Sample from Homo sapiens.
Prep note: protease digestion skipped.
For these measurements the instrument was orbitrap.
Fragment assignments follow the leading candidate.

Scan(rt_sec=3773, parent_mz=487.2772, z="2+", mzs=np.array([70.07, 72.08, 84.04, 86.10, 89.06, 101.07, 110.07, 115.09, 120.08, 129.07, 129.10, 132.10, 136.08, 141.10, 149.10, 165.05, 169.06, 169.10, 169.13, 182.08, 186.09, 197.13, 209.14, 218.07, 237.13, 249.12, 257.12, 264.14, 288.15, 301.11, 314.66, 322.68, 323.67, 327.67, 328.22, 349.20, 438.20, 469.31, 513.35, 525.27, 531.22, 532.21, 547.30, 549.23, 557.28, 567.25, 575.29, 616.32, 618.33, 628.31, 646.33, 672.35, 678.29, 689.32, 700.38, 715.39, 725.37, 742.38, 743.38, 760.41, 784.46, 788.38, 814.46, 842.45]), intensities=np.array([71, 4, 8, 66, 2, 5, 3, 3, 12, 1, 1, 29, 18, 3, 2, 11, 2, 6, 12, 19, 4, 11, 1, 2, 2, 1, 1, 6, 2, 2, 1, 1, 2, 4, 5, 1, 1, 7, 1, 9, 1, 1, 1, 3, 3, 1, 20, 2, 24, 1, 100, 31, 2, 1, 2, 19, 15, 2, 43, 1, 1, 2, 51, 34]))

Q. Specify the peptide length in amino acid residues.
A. Number of residues: 9.

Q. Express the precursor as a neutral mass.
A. 972.540 Da, where the mass equals 2 times (m/z − 1.00728).

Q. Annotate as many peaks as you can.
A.
- b6, 646.33
- imm. P, 70.07
- imm. L/I, 86.10
- a8, 814.46
- b7, 743.38
- b8, 842.45
- internal-PRYSAP, 672.35
- y1, 132.10
- a6, 618.33
- b5, 575.29
- a7, 715.39
- imm. Y, 136.08
- b7-18, 725.37
- internal-PV-28, 169.13
- internal-PV, 197.13
- b2, 169.10
- y3, 328.22
- imm. V, 72.08
- a2, 141.10
- b5-18, 557.28
- b5^2+, 288.15
- b6^2+, 323.67
- a5, 547.30
- b6-18, 628.31
- b6-18^2+, 314.66

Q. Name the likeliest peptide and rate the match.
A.
- APRYSAPVI | probable, 90%

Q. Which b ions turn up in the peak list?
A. b2, b5, b6, b7 and b8.

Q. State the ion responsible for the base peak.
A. The ion b6 accounts for m/z 646.33: the first 6 residues (APRYSA), charge 1+.

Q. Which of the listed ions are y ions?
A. y1 and y3.